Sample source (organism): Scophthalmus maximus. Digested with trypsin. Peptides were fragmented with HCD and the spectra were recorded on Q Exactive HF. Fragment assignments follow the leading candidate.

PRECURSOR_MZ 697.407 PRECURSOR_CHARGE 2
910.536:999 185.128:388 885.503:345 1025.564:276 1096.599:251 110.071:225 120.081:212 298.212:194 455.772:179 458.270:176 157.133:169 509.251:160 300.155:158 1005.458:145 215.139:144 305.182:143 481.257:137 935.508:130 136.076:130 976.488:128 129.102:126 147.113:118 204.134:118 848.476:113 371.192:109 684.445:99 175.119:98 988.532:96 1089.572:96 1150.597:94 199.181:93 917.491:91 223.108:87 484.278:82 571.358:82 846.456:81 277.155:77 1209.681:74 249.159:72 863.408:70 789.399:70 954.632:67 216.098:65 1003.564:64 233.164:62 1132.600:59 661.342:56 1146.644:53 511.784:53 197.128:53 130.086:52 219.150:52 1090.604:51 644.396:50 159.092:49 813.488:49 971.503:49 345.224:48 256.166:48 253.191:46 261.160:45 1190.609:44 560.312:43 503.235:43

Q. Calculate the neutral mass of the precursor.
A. That works out to 1392.799 Da: (m/z − 1.00728) × 2.

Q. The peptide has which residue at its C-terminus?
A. Arginine (R)

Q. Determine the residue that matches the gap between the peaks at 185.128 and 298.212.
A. The observed gap, 113.084, agrees with the residue mass of leucine or isoleucine (L/I), 113.084.

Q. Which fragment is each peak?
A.
910.536 y8
185.128 b2
1025.564 y9
1096.599 y10
298.212 b3
455.772 y8(2+)
458.270 y4
157.133 a2
300.155 internal LAD
371.192 internal ALAD
684.445 y6
175.119 y1
484.278 b5
571.358 y5
1209.681 y11
813.488 y7
256.166 internal ALA

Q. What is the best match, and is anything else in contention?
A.
1. IALADPELLPSVR, confident
Probably co-isolated: EISQSGFWIGLR, 2+, precursor 696.87. Ions: y3 345.224, y7 848.476, y8 935.508, y10 1150.597